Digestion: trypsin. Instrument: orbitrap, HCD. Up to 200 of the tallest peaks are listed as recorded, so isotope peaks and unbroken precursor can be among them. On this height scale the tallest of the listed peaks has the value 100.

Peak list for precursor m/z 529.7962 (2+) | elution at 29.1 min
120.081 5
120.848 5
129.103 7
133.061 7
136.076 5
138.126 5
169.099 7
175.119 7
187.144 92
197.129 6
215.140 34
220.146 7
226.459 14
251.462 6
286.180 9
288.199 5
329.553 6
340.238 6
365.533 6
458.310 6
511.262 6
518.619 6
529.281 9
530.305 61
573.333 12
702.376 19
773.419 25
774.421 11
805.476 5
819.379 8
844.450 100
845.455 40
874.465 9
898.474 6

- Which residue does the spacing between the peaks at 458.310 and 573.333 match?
  The separation is 115.023, consistent with aspartate (D) at residue mass 115.027.

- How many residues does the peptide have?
  10 residues.

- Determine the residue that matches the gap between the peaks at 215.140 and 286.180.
  For a gap of 71.040, the match is alanine (A), with residue mass 71.037.

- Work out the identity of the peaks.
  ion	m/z
y(1) +R	175.119
y(4) +LVA	458.310
y(5) +D	573.333
y(6) +E	702.376
y(7) +A	773.419
y(8) +A	844.450
b(2) +TL	215.140
b(3) +A	286.180
b(2)-H2O	197.129
a(2)	187.144
y(7) M+1	774.421
y(8) M+1	845.455

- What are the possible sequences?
  TLAAEDLVAR (99%)

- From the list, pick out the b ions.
  b2 and b3.

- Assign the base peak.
  m/z 844.450 is labelled y(8), which refers to the last 8 residues (AAEDLVAR), charge 1+.